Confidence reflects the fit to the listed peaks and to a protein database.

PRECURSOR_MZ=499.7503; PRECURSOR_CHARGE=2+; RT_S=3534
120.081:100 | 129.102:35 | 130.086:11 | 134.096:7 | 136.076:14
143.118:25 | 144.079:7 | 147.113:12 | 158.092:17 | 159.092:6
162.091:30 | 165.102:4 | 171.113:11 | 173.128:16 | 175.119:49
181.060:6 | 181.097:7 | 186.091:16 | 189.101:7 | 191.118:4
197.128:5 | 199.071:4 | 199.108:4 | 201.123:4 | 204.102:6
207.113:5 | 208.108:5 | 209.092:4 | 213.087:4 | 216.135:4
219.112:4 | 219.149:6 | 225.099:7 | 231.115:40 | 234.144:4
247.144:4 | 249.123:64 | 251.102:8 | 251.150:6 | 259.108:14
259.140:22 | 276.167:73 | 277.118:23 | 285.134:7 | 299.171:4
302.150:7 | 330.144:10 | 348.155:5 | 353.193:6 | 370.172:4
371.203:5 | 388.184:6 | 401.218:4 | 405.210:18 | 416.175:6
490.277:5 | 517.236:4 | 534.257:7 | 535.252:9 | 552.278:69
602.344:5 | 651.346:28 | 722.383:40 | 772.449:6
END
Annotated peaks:
immonium F: 120.08
y2: 276.17
y4: 552.28
a2: 249.12
y1: 175.12
y6: 722.38
y5: 651.35
internal AV-CO: 143.12
b2: 277.12
y2-NH3: 259.14
y3: 405.21
y1-NH3: 158.09
b2-H2O: 259.11
internal AV: 171.11
b3-H2O: 330.14
y4-NH3: 535.25
internal VF-CO: 219.15
y3-NH3: 388.18
b3: 348.16
internal FA: 219.11
internal FA-CO: 191.12
internal VF: 247.14
ID: EFAVFETR
Confidence in the match: 0.99
Competing matches: none
Modified residues: none; Chemical formula: C46H67N11O14; Calculated mass: 997.4869 Da; Backbone bonds with an ion: 6 of 7; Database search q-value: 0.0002; Protein: Lipoprotein (TDE_0803, Q73PJ6); Species: Treponema denticola; Measured neutral mass: 997.486 Da; Stretches of unproven order: E1-F2

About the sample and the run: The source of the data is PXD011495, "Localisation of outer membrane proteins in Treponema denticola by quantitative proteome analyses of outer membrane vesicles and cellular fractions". Sampled organism(s): Treponema denticola ATCC 35405. Sample conditions: strain: ATCC 35405. The digestion used trypsin. Spectra from Q Exactive.